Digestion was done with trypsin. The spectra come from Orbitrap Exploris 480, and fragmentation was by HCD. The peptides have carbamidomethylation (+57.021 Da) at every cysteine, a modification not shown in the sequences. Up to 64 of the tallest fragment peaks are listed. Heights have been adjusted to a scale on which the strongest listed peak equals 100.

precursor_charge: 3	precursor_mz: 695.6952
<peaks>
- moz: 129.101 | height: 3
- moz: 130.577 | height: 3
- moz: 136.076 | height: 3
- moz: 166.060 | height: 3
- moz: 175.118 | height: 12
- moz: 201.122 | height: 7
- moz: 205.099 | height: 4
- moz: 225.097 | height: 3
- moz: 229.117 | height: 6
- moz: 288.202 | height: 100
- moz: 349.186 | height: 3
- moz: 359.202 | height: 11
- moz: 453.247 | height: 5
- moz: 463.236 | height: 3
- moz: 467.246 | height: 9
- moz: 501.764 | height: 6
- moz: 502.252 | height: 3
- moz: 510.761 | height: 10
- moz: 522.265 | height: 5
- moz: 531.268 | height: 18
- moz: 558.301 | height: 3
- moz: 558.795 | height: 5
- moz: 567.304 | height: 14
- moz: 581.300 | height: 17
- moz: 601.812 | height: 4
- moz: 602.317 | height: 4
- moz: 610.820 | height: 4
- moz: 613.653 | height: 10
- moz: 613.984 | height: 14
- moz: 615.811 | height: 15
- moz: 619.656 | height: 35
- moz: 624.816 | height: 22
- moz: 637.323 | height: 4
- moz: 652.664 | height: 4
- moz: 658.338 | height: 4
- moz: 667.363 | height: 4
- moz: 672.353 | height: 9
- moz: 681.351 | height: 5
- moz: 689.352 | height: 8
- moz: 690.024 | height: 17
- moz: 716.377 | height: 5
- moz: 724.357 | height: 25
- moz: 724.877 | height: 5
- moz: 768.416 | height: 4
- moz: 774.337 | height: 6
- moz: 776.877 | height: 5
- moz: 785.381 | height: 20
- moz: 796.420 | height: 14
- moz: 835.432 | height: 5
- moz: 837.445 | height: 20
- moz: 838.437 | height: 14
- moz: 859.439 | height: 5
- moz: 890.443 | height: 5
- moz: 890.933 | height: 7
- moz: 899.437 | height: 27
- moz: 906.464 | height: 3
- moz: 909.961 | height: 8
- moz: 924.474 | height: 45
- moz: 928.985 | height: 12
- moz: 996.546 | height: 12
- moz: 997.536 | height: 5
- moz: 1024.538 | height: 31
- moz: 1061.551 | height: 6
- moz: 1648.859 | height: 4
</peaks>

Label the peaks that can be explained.
175.118 (y1), 288.202 (y2), 637.323 (y5), 724.357 (y6), 837.445 (y7), 924.474 (y8), 531.268 (y9++), 928.985 (y16++), 619.656 (y16+++), 229.117 (b2), 838.437 (b7), 463.236 (b8++), 1024.538 (b9), 581.300 (b10++), 624.816 (b11++), 681.351 (b12++), 724.877 (b13++), 899.437 (b16++), 906.464 (y8-H2O), 522.265 (y9-H2O++), 615.811 (b11-H2O++), 672.353 (b12-H2O++), 890.933 (b16-NH3++), 201.122 (a2), 996.546 (a9), 690.024 (p-NH3+++), 225.097 (int. HS)

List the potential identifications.
1. LDPIRNESVHSISSFDIR | 0.99